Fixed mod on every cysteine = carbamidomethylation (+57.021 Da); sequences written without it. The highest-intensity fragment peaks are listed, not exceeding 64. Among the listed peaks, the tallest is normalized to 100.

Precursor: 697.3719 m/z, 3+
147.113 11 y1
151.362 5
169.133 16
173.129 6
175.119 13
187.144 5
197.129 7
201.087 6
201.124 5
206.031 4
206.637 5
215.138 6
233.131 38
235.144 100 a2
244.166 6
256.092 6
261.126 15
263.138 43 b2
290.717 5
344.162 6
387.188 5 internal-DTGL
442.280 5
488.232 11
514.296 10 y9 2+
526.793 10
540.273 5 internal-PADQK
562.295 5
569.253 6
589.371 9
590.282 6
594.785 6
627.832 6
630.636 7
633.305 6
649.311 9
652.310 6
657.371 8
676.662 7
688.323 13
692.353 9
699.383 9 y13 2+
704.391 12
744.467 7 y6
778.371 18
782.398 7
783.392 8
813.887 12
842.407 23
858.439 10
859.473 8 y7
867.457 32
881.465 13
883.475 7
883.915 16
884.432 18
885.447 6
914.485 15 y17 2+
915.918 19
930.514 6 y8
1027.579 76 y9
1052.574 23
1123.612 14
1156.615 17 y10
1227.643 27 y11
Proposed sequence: YVLTDTGLAEPADQKELVK [0.99]
PTMs: none
Molecular formula: C93H152N22O32
Bond coverage: 9 of 18
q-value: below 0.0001
From protein: Factor required for cytochrome c synthesis (BATR1942_09450, A0ABM5LYL7)
Residues: 521-539
Protein's organism: Bacillus atrophaeus
Likely also present: M[Oxidation]LM[Oxidation]GAGDEMAGKYDLTSLR/3 at m/z 697.66, with y1 175.119, b2 261.126, y6 704.391, y7 867.457, y9 1052.574, y10 1123.612

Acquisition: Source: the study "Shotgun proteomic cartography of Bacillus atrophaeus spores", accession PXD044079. Sample species: Bacillus atrophaeus ATCC 9372. Recorded for this sample: strain: ATCC 9372; material: spores; extract: SDS-PAGE single band, trypsin digest. Protein digestion was performed with trypsin. Spectrometer: Q Exactive HF.